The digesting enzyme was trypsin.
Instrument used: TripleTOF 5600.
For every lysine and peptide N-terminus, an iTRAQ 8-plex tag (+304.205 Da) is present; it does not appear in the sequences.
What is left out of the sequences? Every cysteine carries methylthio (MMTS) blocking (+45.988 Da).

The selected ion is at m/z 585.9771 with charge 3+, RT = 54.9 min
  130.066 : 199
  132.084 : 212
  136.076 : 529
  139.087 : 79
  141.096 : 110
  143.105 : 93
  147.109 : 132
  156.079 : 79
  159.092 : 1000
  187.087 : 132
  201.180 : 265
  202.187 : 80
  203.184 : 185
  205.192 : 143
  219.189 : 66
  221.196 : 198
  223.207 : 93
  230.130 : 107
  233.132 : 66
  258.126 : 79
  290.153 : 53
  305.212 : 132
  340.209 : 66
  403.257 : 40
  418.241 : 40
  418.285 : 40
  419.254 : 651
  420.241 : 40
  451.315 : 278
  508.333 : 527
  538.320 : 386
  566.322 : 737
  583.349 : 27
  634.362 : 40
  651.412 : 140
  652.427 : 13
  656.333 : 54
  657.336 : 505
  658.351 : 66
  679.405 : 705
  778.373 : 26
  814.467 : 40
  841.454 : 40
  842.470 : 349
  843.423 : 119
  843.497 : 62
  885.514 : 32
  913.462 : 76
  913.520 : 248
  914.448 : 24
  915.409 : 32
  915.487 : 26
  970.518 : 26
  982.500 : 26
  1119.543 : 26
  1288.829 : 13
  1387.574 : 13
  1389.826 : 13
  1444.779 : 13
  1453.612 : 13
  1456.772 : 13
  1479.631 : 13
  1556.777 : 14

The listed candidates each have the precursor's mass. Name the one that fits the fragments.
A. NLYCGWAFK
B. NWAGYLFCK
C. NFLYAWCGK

Candidate C: NFLYAWCGK. Matched b and y ions stand at 2 for A, 2 for B and 9 for C.

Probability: 99%
Marked peaks: 451.315 y1 | 508.333 y2 | 657.336 y3 | 843.423 y4 | 914.448 y5 | 419.254 b1 | 566.322 b2 | 679.405 b3 | 842.470 b4 | 538.320 a2 | 651.412 a3 | 136.076 immonium Y | 159.092 immonium W | 305.212 intact tag